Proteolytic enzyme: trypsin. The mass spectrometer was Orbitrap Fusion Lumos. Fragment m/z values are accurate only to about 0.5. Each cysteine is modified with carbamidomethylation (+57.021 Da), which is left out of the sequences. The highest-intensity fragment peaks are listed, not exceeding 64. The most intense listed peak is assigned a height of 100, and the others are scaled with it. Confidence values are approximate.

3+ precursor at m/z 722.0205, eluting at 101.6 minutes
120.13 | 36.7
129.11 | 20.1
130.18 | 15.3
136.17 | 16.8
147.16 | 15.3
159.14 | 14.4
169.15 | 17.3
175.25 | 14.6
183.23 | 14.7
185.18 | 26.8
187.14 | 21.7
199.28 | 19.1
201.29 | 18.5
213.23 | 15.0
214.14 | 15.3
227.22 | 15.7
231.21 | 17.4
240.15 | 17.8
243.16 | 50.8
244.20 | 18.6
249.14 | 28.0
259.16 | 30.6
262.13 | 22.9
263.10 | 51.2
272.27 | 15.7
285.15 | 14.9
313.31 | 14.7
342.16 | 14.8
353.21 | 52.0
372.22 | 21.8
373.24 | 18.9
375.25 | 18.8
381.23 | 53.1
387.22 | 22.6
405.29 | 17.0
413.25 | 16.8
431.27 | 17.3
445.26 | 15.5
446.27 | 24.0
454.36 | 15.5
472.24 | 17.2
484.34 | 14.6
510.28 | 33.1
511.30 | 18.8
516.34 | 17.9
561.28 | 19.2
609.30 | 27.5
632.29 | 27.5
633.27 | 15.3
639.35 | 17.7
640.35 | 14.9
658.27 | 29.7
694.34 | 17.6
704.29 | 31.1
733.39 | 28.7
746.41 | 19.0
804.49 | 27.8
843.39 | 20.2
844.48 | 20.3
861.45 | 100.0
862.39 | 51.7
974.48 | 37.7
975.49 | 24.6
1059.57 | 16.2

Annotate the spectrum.
120.13 = immonium F | 129.11 = y1-H2O | 147.16 = y1 | 169.15 = b2 | 240.15 = a3 | 262.13 = y2 | 353.21 = a4 | 375.25 = y3 | 381.23 = b4 | 431.27 = y9++ | 446.27 = y4 | 510.28 = b5 | 561.28 = y5 | 632.29 = y6 | 639.35 = b6 | 733.39 = y7 | 804.49 = y8 | 843.39 = b8 | 861.45 = y9 | 862.39 = y9 13C | 974.48 = y10 | 975.49 = y10 13C

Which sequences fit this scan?
(pyro)-QGVLEEFGVTM(ox)IGATADAIDK
Confidence in the match: firm
Competing matches: none

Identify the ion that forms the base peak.
m/z 861.45, ion y9, the last 9 residues (GATADAIDK), charge 1+.

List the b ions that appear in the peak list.
b2, b4, b5, b6 and b8.